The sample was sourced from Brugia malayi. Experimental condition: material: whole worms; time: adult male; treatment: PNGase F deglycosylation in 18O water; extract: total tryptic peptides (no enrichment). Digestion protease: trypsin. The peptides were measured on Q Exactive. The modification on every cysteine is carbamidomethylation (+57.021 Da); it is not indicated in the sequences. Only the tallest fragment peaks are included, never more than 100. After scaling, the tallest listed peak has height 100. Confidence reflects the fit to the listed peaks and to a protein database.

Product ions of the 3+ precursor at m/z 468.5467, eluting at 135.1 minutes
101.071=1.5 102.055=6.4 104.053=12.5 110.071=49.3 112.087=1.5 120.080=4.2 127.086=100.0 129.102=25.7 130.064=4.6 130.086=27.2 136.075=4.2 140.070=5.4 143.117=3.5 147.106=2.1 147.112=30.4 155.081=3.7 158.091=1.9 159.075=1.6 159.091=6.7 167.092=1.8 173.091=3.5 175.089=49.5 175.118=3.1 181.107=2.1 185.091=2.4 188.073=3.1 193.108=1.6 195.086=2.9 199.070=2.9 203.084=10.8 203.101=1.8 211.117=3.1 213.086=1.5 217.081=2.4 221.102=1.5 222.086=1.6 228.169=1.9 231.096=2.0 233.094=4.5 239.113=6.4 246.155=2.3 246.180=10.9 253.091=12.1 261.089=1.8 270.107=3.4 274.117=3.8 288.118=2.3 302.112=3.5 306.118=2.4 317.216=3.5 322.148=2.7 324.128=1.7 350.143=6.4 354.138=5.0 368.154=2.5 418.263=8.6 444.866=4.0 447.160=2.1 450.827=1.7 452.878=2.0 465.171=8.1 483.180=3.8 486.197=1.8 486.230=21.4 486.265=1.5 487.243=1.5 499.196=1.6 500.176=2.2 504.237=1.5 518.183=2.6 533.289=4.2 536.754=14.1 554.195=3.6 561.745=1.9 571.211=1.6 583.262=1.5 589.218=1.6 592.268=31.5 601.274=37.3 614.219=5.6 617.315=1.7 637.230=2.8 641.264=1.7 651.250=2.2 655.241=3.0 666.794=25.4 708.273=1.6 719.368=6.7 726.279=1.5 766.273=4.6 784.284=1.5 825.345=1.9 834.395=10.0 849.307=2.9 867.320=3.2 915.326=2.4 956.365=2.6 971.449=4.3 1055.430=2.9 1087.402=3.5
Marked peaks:
147.112  y1 +K
246.180  y2 +V
317.216  y3 +A
418.263  y4 +T
533.289  y5 +D
719.368  y6 +W
834.395  y7 +D
971.449  y8 +H
486.230  y8^2
536.754  y9^2 +T
601.274  y10^2 +E
666.794  y11^2 +M
444.866  y11^3
203.084  b2 +AM
1087.402  b9
129.102  y1-18
130.086  y1-17
228.169  y2-18
592.268  y10-18^2
175.089  a2
155.081  int(TA-18)
173.091  int(TA)
199.070  int(DT-18)
203.101  int(ET-28)
211.117  int(TH-28)
213.086  int(ET-18)
217.081  int(DT)
221.102  int(TH-18)
231.096  int(ET)
233.094  int(ME-28)
239.113  int(TH)
253.091  int(HD)
261.089  int(ME)
270.107  int(DTA-18)
274.117  int(DW-28)
288.118  int(DTA)
302.112  int(DW)
350.143  int(ETH-18)
354.138  int(THD)
368.154  int(ETH)
483.180  int(ETHD)
499.196  int(METH)
518.183  int(DWDT)
554.195  int(HDWD)
102.055  Imm-E
104.053  Imm-M
110.071  Imm-H
159.091  Imm-W
Sequence: AMETHDWDTAVK
Confidence in the match: 99%
Runners-up: none
Formula: C60H90N16O21S
Share of listed intensity explained: 68%
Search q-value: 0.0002
Neutral mass: 1402.618 Da